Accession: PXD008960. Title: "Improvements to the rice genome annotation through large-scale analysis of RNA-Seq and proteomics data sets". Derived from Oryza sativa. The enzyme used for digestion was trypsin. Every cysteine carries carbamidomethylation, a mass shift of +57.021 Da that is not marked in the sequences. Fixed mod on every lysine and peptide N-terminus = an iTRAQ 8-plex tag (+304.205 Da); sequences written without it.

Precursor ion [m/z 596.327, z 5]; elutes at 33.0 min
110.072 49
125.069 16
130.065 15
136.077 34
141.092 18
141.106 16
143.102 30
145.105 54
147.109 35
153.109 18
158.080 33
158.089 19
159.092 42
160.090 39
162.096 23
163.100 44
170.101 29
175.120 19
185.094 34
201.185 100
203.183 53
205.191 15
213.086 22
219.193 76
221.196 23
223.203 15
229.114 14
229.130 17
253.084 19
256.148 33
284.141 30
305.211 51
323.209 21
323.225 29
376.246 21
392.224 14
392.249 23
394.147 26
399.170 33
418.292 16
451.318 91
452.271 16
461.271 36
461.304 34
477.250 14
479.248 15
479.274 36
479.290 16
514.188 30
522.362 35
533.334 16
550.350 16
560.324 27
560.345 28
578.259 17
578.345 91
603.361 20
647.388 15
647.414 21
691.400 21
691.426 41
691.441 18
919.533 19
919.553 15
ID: SSVLLDVKPWDDETDM[Oxidation]AK
Assignment confidence: 0.85
Modifications: oxidation on M16; Formula: C110[13C]21H213N30[15N]3O42S; Theoretical neutral mass: 2976.5882 Da; Intensity explained: 27%; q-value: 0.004; Measured neutral mass: 2976.599 Da; Residues the ladder does not order: L5-D6, V7-M16
Fragment annotation:
  159.092 immonium W
  305.211 cleaved tag
  392.249 b1
  451.318 y1
  461.271 b2-H2O
  479.274 b2
  522.362 y2
  550.350 a3
  560.345 b3-H2O
  578.345 b3
  691.426 b4
  919.533 b6